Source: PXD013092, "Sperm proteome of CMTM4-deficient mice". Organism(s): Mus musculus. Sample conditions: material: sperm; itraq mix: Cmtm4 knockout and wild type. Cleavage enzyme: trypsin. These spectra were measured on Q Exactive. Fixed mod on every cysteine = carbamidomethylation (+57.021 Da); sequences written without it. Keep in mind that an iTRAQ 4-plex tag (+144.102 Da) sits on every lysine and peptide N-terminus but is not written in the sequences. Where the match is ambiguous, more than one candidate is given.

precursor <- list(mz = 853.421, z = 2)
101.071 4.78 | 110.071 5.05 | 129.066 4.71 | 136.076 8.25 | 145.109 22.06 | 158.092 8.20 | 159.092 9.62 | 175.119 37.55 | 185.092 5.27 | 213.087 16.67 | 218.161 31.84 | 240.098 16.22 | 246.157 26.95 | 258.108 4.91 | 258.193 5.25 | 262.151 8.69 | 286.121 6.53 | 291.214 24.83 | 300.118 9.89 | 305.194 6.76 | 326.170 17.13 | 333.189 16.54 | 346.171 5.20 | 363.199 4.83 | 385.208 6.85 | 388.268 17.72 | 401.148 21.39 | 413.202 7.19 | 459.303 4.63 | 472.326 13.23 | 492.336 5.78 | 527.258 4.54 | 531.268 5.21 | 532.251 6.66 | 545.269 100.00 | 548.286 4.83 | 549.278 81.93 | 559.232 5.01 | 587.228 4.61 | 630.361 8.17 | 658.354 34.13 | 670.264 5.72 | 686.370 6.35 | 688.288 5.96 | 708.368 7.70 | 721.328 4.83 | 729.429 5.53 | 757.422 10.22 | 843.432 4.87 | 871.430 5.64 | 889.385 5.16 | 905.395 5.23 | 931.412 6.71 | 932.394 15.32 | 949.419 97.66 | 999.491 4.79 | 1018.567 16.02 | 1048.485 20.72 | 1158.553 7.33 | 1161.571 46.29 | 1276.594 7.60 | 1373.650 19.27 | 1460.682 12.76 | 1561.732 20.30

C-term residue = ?
The residue is arginine (R).

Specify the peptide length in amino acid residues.
The peptide has 14 residues.

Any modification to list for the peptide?
None.

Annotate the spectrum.
cleaved tag: 145.109
y1-NH3: 158.092
immonium W: 159.092
y1: 175.119
internal SP: 185.092
internal PD: 213.087
a1: 218.161
b1: 246.157
y2: 262.151
internal PMG: 286.121
internal SPD: 300.118
a2: 305.194
internal PDL: 326.170
b2: 333.189
y3-NH3: 346.171
y3: 363.199
internal PMGD: 401.148
internal SPDL: 413.202
b4-H2O: 527.258
y4-H2O: 531.268
y4-NH3: 532.251
b4: 545.269
y4: 549.278
internal PMGDW: 587.228
a5: 630.361
b5: 658.354
y6: 721.328
a6: 729.429
b6: 757.422
y8-H2O: 931.412
y8-NH3: 932.394
y8: 949.419
y9: 1048.485
y10: 1161.571
y11: 1276.594
y12: 1373.650
y13: 1460.682

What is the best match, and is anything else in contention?
TSPDLVPMGDWTSR (99%)

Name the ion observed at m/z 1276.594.
m/z 1276.594 corresponds to y11, i.e. the last 11 residues (DLVPMGDWTSR), charge 1+.

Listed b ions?
b1, b2, b4, b5 and b6.

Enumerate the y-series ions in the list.
y1, y2, y3, y4, y6, y8, y9, y10, y11, y12 and y13.